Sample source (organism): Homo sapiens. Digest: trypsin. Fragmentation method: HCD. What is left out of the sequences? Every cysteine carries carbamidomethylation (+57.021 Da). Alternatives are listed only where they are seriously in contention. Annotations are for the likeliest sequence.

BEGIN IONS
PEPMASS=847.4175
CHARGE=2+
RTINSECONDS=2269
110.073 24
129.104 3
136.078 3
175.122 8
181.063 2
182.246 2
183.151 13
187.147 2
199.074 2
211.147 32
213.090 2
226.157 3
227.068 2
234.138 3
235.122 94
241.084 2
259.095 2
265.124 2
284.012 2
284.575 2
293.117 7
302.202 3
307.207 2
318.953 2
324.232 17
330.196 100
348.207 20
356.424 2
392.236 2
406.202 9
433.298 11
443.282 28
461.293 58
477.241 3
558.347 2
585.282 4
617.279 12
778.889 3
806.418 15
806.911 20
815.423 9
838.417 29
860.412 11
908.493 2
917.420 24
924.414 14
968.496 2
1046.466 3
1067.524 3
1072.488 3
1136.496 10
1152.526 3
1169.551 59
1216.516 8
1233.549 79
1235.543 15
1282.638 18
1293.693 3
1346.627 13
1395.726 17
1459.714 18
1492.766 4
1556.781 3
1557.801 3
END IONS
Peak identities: y(1) +R at 175.122 | y(4) +SSQ at 477.241 | y(7) +NM(ox)W at 924.414 | y(9) +PD at 1136.496 | y(10) +P at 1233.549 | y(10)^2 at 617.279 | y(11) +L at 1346.627 | y(12) +L at 1459.714 | y(13) +P at 1556.781 | y(13)^2 at 778.889 | b(2) +HP at 235.122 | b(3) +L at 348.207 | b(4) +L at 461.293 | b(5) +P at 558.347 | y(7)-CH4SO at 860.412 | y(9)-CH4SO at 1072.488 | y(10)-CH4SO at 1169.551 | y(10)-NH3 at 1216.516 | y(11)-CH4SO at 1282.638 | y(12)-CH4SO at 1395.726 | y(13)-CH4SO at 1492.766 | b(3)-H2O at 330.196 | b(4)-H2O at 443.282 | a(4) at 433.298 | prec-CH4SO^2 at 815.423 | prec-H2O^2 at 838.417 | int PL-CO at 183.151 | int PL at 211.147 | int PD at 213.090 | int PLL at 324.232 | Imm-H at 110.073
Sequence: HPLLPPDNM(ox)WSSQR 99%
Mods: oxidation on M9; Formula: C74H112N22O22S; Calculated monoisotopic mass: 1692.8042 Da; Mass error: +9.6 ppm; Matched intensity: 82%; Backbone bonds with an ion: 8 of 13; From protein: Tubulin monoglycylase TTLL3 (TTLL3, Q9Y4R7); Protein positions: 393-406; Species: Homo sapiens; Order not shown by the fragments: P6-D7, N8-W10, S11-Q13